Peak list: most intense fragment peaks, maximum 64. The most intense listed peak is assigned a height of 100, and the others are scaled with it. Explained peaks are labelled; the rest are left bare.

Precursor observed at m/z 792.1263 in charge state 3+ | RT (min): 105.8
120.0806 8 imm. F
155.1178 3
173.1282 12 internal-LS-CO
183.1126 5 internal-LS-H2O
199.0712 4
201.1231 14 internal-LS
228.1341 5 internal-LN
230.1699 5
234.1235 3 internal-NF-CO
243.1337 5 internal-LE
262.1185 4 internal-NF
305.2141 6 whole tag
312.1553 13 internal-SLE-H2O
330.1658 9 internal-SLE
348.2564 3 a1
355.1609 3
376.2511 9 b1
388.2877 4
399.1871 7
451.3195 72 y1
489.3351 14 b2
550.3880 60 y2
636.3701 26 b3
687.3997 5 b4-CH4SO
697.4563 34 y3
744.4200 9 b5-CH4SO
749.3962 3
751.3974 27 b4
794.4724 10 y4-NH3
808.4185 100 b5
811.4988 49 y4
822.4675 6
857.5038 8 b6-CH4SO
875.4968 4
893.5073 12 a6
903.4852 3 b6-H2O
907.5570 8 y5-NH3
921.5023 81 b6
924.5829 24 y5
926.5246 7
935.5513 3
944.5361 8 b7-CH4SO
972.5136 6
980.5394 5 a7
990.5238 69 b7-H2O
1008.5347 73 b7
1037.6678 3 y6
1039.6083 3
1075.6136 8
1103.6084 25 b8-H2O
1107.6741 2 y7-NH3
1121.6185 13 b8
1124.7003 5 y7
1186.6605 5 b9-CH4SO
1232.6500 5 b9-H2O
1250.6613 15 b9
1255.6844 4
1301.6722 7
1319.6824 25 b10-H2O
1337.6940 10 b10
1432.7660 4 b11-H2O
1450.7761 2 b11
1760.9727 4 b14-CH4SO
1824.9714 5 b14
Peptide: (tmtpro)-ALM(ox)DGLSLESLLNFVK(tmtpro) 0.99
Modifications: a TMTpro tag on the N-terminus, oxidation on M3 and a TMTpro tag on K16
Explained intensity: 92%
Cleavages seen: 15 of 15
Protein: Nardilysin (Nrdc, P47245)
Residues: 845-860
Species: Rattus norvegicus
Stretches of unproven order: none

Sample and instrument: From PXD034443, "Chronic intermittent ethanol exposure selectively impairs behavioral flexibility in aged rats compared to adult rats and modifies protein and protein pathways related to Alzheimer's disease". This sample is of Rattus norvegicus origin. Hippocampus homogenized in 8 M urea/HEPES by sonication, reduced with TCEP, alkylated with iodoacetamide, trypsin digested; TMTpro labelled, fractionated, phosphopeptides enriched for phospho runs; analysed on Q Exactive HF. Sample details: material: hippocampus; time: aged (70 weeks old at start); tmt mix: ethanol gavage and water gavage rats; fraction: 5. The protease used was trypsin. Mass spectrometer: Q Exactive HF.